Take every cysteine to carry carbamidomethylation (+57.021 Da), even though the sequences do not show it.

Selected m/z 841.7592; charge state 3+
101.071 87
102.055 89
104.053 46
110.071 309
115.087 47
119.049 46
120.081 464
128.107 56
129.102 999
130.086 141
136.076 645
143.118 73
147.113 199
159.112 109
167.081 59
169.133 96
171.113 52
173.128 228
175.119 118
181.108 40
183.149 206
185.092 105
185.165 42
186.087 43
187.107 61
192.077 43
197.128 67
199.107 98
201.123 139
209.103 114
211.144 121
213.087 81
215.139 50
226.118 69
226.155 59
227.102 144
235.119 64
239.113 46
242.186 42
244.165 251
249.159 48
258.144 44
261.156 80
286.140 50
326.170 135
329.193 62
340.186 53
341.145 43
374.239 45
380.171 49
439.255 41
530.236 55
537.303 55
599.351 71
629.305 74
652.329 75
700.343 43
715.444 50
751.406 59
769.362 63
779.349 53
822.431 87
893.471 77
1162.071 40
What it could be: unassigned

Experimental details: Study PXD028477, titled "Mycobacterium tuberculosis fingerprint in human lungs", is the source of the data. Species in the dataset: Homo sapiens and Mycobacterium tuberculosis H37Rv. Experimental condition: material: exhaled breath condensate; extract: total protein, trypsin digest. Digested with trypsin. Recorded on Q Exactive HF-X.